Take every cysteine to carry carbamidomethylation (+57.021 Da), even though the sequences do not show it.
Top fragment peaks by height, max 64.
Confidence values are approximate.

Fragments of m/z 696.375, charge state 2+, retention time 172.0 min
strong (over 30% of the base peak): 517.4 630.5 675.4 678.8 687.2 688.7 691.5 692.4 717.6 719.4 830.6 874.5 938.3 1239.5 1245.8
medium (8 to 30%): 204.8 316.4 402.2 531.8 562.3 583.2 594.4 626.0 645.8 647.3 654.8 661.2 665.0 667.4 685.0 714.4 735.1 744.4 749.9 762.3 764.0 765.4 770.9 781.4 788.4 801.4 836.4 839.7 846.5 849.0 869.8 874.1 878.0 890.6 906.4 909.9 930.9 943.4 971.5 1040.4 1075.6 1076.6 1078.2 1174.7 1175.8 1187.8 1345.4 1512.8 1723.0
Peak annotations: 402.2 (y4) | 517.4 (y5) | 562.3 (b5) | 594.4 (y11++) | 630.5 (y6) | 675.4 (b6) | 687.2 (parent-H2O++) | 717.6 (y7) | 744.4 (b7-H2O) | 762.3 (b7) | 830.6 (y8) | 1174.7 (b11) | 1187.8 (y11) | 1245.8 (b12)
Peptide call: GFLDELSLDALAK (prob. 0.99)
PTMs: none
Elemental formula: C63H102N14O21
Explained intensity: 34%
Bonds covered: 8 of 12
From protein: ATP synthase subunit alpha (atpA, A0A975BXY0)
Residues: 452-464
Organism: Desulfonema magnum
Measured neutral mass: 1390.735 Da

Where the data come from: organism=Desulfonema magnum str. Montpellier. Cell pellets lysed in urea/thiourea buffer, reduced, alkylated, in-solution trypsin digest (1 µg); nanoLC trap-column with 25 cm C18 column, 240 min gradient; captive spray ESI, amaZon speed ETD ion trap, positive mode, top-20 MS/MS. The sample: material: cells; medium: butyrate; extract: whole-cell lysate, in-solution tryptic digest (shotgun). Peptides were generated by digestion with trypsin. Data were collected on Bruker Daltonics amaZon series. Fragments were measured at unit resolution, so match them within 0.5 m/z.